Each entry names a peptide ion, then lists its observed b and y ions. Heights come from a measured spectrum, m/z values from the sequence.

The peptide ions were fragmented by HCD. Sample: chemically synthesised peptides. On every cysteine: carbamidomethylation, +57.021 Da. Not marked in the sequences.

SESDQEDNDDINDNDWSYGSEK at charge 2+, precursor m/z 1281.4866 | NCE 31
147.113 10 y1+
217.082 21 b2+
276.155 9 y2+
304.114 9 b3+
363.187 19 y3+
419.141 13 b4+
420.209 80 y4+
547.199 11 b5+
583.272 55 y5+
670.304 100 y6+
676.242 14 b6+
856.384 38 y7+
971.411 20 y8+
1020.339 9 b9+
1085.453 29 y9+
1200.480 37 y10+
1314.523 69 y11+
1427.607 30 y12+
1542.634 15 y13+
1886.731 13 y16+

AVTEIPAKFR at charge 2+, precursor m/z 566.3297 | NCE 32
171.113 14 b2+
175.119 6 y1+
272.160 8 b3+
309.690 8 y5++
322.187 2 y2+
366.232 7 y6++
401.203 14 b4+
430.753 1 y7++
450.282 1 y3+
481.277 15 y8++
514.287 2 b5+
521.319 3 y4+
530.811 3 y9++
618.372 100 y5+
731.456 15 y6+
860.499 10 y7+
961.547 27 y8+

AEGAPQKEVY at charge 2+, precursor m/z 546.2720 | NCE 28
182.081 52 y1+
201.087 35 b2+
258.108 52 b3+
281.150 9 y2+
329.146 29 b4+
382.203 21 y6++
406.201 19 b8++
410.192 1 y3+
417.721 1 y7++
426.198 1 b5+
446.232 1 y8++
455.735 5 b9++
510.753 1 y9++
538.287 9 y4+
554.257 2 b6+
666.346 2 y5+
682.352 5 b7+
763.398 100 y6+
811.394 55 b8+
834.436 4 y7+
891.457 34 y8+
910.463 61 b9+
1020.500 1 y9+

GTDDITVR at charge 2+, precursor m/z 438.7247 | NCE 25
159.076 29 b2+
175.119 10 y1+
244.663 1 y4++
274.103 4 b3+
274.187 8 y2+
302.177 1 y5++
359.690 1 y6++
375.235 57 y3+
389.130 10 b4+
410.214 4 y7++
488.319 33 y4+
502.214 2 b5+
603.346 39 y5+
702.330 1 b7+
718.373 100 y6+

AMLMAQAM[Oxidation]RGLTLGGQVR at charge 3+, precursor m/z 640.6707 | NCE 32
175.119 30 y1+
203.085 61 b2+
274.187 3 y2+
316.169 39 b3+
459.267 5 y4+
516.289 33 y5+
528.817 5 y10++
539.254 2 b10++
602.335 11 y11++
629.373 22 y6+
637.854 23 y12++
646.320 3 b12++
701.883 43 y13++
730.421 24 y7+
737.401 100 y14++
802.922 84 y15++
859.464 68 y16++
900.526 5 y9+
924.984 3 y17++
1077.500 3 b10+

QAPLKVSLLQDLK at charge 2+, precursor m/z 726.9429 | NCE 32
147.113 25 y1+
200.103 24 b2+
260.197 54 y2+
297.156 11 b3+
375.224 20 y3+
503.282 14 y4+
522.327 28 y9++
578.869 7 y10++
616.366 16 y5+
627.395 100 y11++
637.403 3 b6+
662.914 16 y12++
729.451 10 y6+
816.483 77 y7+
915.551 86 y8+
950.603 2 b9+
1043.646 45 y9+
1156.730 12 y10+
1193.689 3 b11+
1253.783 65 y11+

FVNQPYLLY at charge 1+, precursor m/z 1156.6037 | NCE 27
182.081 1 y1+
247.144 13 b2+
295.165 3 y2+
361.187 16 b3+
408.249 6 y3+
489.246 41 b4+
586.298 8 b5+
668.365 100 y5+
749.362 21 b6+
796.424 7 y6+
862.446 42 b7+
910.467 2 y7+
975.530 36 b8+

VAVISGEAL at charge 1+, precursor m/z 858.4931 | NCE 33
132.102 3 y1+
171.113 55 b2+
203.139 10 y2+
270.181 100 b3+
332.182 1 y3+
383.265 9 b4+
389.203 1 y4+
470.297 4 b5+
476.235 5 y5+
527.319 3 b6+
589.319 4 y6+
656.361 4 b7+
688.388 1 y7+
727.398 2 b8+